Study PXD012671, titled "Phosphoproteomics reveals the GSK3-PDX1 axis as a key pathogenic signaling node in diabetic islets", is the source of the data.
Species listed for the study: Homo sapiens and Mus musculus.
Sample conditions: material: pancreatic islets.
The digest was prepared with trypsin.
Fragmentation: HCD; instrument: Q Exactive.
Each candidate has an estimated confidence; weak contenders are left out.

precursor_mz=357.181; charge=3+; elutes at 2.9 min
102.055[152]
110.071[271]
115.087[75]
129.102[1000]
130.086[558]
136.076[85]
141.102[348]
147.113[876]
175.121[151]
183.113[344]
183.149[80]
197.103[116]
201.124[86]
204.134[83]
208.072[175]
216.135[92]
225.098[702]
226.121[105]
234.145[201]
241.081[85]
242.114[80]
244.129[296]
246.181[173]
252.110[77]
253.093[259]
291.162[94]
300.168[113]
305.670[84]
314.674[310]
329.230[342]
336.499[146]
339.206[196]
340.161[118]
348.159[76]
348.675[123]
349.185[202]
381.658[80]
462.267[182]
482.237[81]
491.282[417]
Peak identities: y1-H2O at 129.102; y1 at 147.113; y1-NH3 at 130.086; H immonium at 110.071; y2 at 246.181; E immonium at 102.055; b2-NH3 at 226.121; b5 2+ at 348.159
Best hit: KNH[+57.0215]EEEVK
Reliability: 0.35
Other possibilities: [+57.0215]-KNHEEEVK - 0.15
Neutral mass: 1068.521 Da